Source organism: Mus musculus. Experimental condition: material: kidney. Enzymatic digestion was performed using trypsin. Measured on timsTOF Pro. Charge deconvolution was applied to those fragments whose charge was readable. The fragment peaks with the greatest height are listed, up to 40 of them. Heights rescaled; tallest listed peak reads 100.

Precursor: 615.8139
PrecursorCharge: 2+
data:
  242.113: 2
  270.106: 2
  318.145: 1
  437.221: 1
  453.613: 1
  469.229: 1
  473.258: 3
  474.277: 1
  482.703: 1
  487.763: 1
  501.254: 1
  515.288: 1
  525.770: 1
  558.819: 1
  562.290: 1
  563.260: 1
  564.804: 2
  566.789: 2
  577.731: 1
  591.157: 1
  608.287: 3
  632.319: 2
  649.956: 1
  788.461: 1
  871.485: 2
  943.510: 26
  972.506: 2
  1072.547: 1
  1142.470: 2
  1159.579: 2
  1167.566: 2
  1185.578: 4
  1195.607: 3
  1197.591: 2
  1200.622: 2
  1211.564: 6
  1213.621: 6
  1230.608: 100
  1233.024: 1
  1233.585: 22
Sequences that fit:
  ASEPK(hib)EAVGEK [0.20]
  ASEPKEAVGEK(hib) [0.20]
  other [0.60]
Neutral mass: 1229.613 Da
Assignments (best match): b(3)-H2O = 270.106; b(9)-H2O^2 = 469.229; y(6) = 632.319; y(8) = 943.510; y(9) = 1072.547; y(10) = 1159.579